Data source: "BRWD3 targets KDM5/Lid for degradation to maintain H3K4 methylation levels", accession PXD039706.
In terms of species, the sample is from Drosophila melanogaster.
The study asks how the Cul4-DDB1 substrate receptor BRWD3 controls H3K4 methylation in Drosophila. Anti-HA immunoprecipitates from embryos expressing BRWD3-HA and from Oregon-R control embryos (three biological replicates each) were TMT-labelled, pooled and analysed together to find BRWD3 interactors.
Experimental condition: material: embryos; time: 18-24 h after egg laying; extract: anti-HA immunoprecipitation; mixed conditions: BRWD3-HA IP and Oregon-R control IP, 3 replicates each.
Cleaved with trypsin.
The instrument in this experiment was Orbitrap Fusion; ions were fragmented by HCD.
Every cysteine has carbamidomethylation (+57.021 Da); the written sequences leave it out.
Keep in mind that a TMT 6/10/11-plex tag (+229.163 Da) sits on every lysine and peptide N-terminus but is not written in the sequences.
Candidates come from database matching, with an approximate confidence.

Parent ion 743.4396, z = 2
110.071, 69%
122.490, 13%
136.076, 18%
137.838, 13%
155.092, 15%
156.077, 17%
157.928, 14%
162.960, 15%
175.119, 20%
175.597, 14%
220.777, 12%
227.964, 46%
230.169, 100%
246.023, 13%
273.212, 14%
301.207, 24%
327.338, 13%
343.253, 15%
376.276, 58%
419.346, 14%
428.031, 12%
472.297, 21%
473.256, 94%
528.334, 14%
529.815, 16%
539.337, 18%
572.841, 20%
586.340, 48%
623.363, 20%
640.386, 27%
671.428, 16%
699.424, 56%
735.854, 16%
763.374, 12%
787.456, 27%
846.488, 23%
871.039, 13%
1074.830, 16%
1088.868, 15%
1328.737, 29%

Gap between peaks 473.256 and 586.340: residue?
The interval measures 113.084 and matches leucine or isoleucine (L/I), residue mass 113.084.

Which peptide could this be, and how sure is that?
AGDLLFTYK (confident)

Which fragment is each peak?
376.276: y1, 539.337: y2, 640.386: y3, 787.456: y4, 301.207: b1, 473.256: b3, 586.340: b4, 699.424: b5, 846.488: b6, 623.363: y3-NH3, 273.212: a1, 671.428: a5, 136.076: imm(Y), 230.169: intact tag

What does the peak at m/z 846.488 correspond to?
The ion observed at m/z 846.488 is b6. It represents the first 6 residues (AGDLLF), charge 1+.

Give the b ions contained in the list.
b1, b3, b4, b5 and b6.

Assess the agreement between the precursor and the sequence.
That is an error of +0.1 ppm, since the calculated m/z is 743.4395.

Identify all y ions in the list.
y1, y2, y3 and y4.